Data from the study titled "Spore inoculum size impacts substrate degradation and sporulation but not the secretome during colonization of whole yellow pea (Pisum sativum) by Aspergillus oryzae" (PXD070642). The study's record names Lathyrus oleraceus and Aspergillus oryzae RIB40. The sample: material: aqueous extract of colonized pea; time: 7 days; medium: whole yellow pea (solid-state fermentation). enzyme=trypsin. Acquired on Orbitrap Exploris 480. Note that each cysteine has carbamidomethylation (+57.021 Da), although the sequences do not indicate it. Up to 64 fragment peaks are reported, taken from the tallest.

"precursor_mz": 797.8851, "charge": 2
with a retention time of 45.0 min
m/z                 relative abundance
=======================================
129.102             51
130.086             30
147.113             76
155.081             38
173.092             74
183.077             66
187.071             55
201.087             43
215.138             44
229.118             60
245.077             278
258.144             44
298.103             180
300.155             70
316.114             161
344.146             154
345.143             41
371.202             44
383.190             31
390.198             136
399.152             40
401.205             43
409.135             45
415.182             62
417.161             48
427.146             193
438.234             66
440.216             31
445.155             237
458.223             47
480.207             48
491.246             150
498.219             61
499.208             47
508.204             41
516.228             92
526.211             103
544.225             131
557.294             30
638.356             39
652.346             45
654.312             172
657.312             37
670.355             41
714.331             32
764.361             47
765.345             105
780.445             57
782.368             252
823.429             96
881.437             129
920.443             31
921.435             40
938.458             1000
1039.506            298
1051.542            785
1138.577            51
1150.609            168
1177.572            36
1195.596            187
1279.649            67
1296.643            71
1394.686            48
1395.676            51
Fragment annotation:
- 129.102: y1-H2O
- 130.086: y1-NH3
- 147.113: y1
- 173.092: a2
- 183.077: b2-H2O
- 187.071: internal-AD
- 201.087: b2
- 229.118: internal-EV
- 245.077: internal-DE
- 258.144: y2-H2O
- 298.103: b3-H2O
- 316.114: b3
- 344.146: internal-DEV
- 345.143: internal-TGGE
- 390.198: y4
- 415.182: internal-ADEV
- 417.161: a4
- 427.146: b4-H2O
- 445.155: b4
- 491.246: y5
- 516.228: a5
- 526.211: b5-H2O
- 544.225: b5
- 654.312: y6
- 657.312: b6
- 714.331: b7
- 764.361: y7-H2O
- 765.345: y7-NH3
- 782.368: y7
- 881.437: y8
- 920.443: y9-H2O
- 921.435: y9-NH3
- 938.458: y9
- 1051.542: y10
- 1150.609: y11
- 1279.649: y12
- 1394.686: y13
Top candidate: EADEVLGVQYTGGEK, 99%
PTMs: none | Mass error: +2.1 ppm | Cleavages seen: 11 of 14 | Protein match: Fumarate reductase (AO090003000831, Q2UKF3) | Precursor neutral mass: 1593.756 Da